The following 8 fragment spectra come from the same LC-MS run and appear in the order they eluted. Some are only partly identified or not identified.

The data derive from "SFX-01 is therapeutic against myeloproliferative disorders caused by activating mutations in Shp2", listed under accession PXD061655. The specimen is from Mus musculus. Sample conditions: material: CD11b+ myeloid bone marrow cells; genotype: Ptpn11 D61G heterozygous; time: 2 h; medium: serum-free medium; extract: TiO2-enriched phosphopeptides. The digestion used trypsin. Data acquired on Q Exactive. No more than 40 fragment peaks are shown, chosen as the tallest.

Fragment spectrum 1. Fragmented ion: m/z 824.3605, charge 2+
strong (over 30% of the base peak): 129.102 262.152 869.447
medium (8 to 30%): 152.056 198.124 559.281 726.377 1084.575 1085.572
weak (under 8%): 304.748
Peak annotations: 262.152 [y2]; 559.281 [y5]; 869.447 [y8]; 1084.575 [y10]
Candidate: S[+79.9663]TS[+79.9663]KSKPNVPAESR (low) or S[+79.9663]T[+79.9663]SKSKPNVPAESR (very low) or ST[+79.9663]S[+79.9663]KSKPNVPAESR (very low)
These differ only in where the modification sits.

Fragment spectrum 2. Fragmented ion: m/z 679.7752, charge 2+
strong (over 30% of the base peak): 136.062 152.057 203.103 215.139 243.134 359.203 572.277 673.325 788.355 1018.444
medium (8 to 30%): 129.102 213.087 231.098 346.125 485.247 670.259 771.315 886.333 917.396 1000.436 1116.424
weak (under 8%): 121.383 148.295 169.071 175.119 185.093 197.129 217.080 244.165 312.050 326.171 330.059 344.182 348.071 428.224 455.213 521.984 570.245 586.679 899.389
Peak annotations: 175.119 [y1]; 185.093 [internal PS]; 203.103 [internal ET-28]; 213.087 [internal ET-18]; 215.139 [a2]; 217.080 [internal DT]; 231.098 [internal ET]; 243.134 [b2]; 326.171 [b3-18]; 344.182 [b3]; 346.125 [internal TED]; 359.203 [y3]; 428.224 [y4-98]; 455.213 [b4-18]; 485.247 [y5-98]; 570.245 [b5-18]; 572.277 [y6-98]; 670.259 [y6]; 673.325 [y7-98]; 771.315 [y7]; 788.355 [y8-98]; 886.333 [y8]; 917.396 [y9-98]; 1018.444 [y10-98]; 1116.424 [y10]
Candidate: LETEDTSGS[+79.9663]PSR (very high)

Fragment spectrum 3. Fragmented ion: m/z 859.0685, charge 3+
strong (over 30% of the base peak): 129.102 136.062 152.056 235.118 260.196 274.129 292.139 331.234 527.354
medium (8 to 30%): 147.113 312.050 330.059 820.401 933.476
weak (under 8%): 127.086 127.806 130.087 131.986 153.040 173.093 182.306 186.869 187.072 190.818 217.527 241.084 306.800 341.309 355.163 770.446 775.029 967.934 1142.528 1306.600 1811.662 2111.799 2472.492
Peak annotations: 127.086 [a2]; 129.102 [y1-18]; 130.087 [y1-17]; 147.113 [y1]; 235.118 [internal PH]; 260.196 [y2]; 274.129 [b3-18]; 292.139 [b3]; 331.234 [y3]; 527.354 [y5]; 770.446 [y8-98]; 820.401 [b9]; 933.476 [b10]; 1142.528 [y22^2]; 1306.600 [b13]
Candidate: GPHPSSTVGLEEDSGKESSS[+79.9663]PVALK (low) or GPHPSSTVGLEEDSGKES[+79.9663]SSPVALK (very low) or GPHPSSTVGLEEDSGKESS[+79.9663]SPVALK (very low)
These differ only in where the modification sits.

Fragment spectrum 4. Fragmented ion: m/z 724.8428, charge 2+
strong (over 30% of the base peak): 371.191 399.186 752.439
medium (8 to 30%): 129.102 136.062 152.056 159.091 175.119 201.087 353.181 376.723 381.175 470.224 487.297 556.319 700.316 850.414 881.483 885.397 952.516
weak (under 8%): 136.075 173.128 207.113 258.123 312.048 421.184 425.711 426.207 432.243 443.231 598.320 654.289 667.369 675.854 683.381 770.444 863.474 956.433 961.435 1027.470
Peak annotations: 175.119 [y1]; 201.087 [internal AE]; 371.191 [a4]; 376.723 [y7-98^2]; 381.175 [b4-18]; 399.186 [b4]; 425.711 [y7^2]; 470.224 [b5]; 487.297 [y4]; 556.319 [y5-98]; 654.289 [y5]; 675.854 [precursor-98^2]; 752.439 [y7-98]; 850.414 [y7]; 881.483 [y8-98]; 952.516 [y9-98]
Candidate: [-17.0265]-QSSLAEPVS[+79.9663]PSKR (very high)

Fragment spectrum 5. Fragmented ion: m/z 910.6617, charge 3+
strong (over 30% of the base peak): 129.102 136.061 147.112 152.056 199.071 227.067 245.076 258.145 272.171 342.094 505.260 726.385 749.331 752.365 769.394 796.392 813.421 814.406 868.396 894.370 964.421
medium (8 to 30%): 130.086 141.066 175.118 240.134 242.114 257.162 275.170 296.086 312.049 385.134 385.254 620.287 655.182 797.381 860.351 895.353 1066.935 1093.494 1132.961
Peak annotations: 129.102 [y1-18]; 130.086 [y1-17]; 141.066 [b2-98]; 147.112 [y1]; 257.162 [y2-18]; 258.145 [y2-17]; 275.170 [y2]; 385.134 [b4-98]; 505.260 [y4]; 620.287 [y5]; 749.331 [y6]; 964.421 [y8]; 1132.961 [y19-98^2]
Candidate: AS[+79.9663]EDES[+79.9663]DLEDEEEKSQEDTEQK (high)

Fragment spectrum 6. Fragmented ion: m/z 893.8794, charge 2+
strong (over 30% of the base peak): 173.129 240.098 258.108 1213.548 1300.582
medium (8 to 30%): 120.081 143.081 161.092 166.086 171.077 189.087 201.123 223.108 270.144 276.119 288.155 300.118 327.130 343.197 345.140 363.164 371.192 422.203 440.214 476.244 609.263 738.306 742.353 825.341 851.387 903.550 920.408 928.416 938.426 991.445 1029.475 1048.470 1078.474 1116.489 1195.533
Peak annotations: 120.081 [imm. F]; 161.092 [a2]; 166.086 [y1]; 171.077 [b2-18]; 173.129 [internal SI-28]; 189.087 [b2]; 201.123 [internal SI]; 223.108 [y2]; 258.108 [b3-18]; 270.144 [internal SSI-18]; 276.119 [b3]; 288.155 [internal SSI]; 363.164 [y4-98]; 371.192 [b4-18]; 609.263 [internal PSTGEH]; 738.306 [b14-18^2]; 742.353 [y7-98]; 928.416 [y9-98]; 1116.489 [y11-98]; 1195.533 [b12-18]; 1300.582 [y13-98]
Candidate: TSSISPSTGEHELS[+79.9663]AGF (moderate) or TSSISPST[+79.9663]GEHELSAGF (very low) or TSSISPS[+79.9663]TGEHELSAGF (very low)
These differ only in where the modification sits.

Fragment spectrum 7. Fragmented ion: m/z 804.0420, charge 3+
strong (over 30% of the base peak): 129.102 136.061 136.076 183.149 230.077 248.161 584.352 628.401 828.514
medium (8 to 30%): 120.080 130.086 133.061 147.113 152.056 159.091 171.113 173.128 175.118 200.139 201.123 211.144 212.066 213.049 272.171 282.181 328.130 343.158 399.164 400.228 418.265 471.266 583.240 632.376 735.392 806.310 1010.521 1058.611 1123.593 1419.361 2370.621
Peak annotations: 129.102 [y1-18]; 130.086 [y1-17]; 147.113 [y1]; 171.113 [internal LG]; 183.149 [internal LP-28]; 201.123 [y4-17^2]; 211.144 [internal LP]; 212.066 [b2-18]; 213.049 [b2-17]; 230.077 [b2]; 248.161 [y2]; 282.181 [internal PLA]; 343.158 [b3]; 418.265 [y4]; 583.240 [b6-17]; 628.401 [y6]; 828.514 [y8]; 1058.611 [y10]
Candidate: DNLGEAPM[+15.9949]T[+79.9663]PTEETSLPLAVTK (moderate) or DNLGEAPM[+15.9949]TPT[+79.9663]EETSLPLAVTK (very low)
These differ only in where the modification sits.

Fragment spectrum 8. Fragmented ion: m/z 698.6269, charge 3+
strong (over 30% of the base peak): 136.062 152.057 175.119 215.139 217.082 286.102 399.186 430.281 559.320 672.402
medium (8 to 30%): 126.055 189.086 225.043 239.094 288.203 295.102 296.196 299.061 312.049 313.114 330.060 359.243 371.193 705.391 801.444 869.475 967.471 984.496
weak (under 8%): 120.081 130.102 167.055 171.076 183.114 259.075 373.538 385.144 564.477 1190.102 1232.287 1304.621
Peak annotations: 175.119 [y1]; 189.086 [a2]; 217.082 [b2]; 286.102 [b3-98]; 288.203 [y2]; 359.243 [y3]; 371.193 [internal QLE]; 399.186 [b4-98]; 430.281 [y4]; 559.320 [y5]; 672.402 [y6]; 869.475 [y8-98]; 967.471 [y8]
Candidate: SES[+79.9663]LIDASEDS[+79.9663]QLEAAIR (moderate) or SESLIDAS[+79.9663]EDS[+79.9663]QLEAAIR (very low)
These differ only in where the modification sits.